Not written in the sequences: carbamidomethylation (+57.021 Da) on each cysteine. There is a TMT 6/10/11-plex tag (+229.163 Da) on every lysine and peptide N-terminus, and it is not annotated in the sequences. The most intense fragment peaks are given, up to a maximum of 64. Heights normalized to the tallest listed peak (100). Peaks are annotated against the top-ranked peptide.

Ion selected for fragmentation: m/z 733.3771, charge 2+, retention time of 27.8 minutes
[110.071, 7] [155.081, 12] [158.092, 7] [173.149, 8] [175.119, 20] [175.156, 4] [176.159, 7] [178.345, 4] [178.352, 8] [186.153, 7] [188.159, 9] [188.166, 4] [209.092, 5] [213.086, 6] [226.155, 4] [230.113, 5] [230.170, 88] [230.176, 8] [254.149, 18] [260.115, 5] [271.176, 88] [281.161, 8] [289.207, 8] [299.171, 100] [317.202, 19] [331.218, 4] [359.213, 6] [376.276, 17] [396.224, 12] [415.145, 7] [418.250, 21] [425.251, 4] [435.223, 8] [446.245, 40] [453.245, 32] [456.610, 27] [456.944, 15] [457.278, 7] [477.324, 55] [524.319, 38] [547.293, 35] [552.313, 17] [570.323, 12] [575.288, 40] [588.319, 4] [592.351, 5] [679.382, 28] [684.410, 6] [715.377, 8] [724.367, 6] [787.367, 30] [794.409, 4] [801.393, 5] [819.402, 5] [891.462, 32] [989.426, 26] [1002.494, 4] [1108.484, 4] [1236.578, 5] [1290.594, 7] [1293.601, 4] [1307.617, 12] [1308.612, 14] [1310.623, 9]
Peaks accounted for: 376.276 is y1 +K | 477.324 is y2 +T | 592.351 is y3 +D | 679.382 is y4 +S | 794.409 is y5 +D | 891.462 is y6 +P | 317.202 is b1 +S | 446.245 is b2 +E | 575.288 is b3 +E | 787.367 is b5 +PD | 989.426 is b7 +SD | 1002.494 is y7-18 | 289.207 is a1 | 418.250 is a2 | 547.293 is a3 | 724.367 is parent-18(2+) | 415.145 is internal PDSD | 230.170 is tag ion
Best candidate: SEEPDSDTK [high]
Modifications: only the fixed ones
Calculated monoisotopic mass: 1464.7350 Da
Matched intensity: 43%
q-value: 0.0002
From protein: E3 SUMO-protein ligase RanBP2 (Ranbp2, Q9ERU9)
Position in protein: 2628-2636
Species: Mus musculus

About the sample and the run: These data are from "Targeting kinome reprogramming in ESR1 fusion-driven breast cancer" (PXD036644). The study's record names Homo sapiens and Mus musculus. Recorded for this sample: material: patient-derived xenograft tumor; clinical group: ER-positive breast cancer; fraction: 04. Cleavage enzyme: trypsin. Precursors were fragmented using HCD; instrument: LTQ Orbitrap.